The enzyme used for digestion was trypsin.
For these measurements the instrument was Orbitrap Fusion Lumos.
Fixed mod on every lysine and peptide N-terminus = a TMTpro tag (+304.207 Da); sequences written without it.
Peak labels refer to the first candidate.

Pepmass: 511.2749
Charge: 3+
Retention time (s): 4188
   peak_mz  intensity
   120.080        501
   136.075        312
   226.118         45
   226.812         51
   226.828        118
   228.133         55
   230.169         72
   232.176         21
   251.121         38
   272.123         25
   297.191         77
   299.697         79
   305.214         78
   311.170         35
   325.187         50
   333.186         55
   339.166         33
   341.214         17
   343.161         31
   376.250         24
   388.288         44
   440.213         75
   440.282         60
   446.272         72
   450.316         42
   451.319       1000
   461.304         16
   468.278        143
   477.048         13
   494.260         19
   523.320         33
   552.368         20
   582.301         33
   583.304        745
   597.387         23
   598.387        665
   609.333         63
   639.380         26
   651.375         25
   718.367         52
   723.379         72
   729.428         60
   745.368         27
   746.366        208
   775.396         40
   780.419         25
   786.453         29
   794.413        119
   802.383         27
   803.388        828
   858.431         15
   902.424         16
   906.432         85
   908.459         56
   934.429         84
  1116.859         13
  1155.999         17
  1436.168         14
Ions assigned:
- 451.319: y1
- 803.388: b4
- 583.304: b2
- 598.387: y2
- 120.080: imm. F
- 136.075: imm. Y
- 746.366: b3
- 468.278: b1
- 906.432: a5
- 934.429: b5
- 299.697: y2²⁺
- 305.214: whole tag
- 729.428: y3
- 440.282: a1
- 718.367: a3
- 775.396: a4
- 786.453: y4
Shortlist:
  YDYGMFK, 99%
Share of listed intensity explained: 75%; Order not fixed by the main ion series: none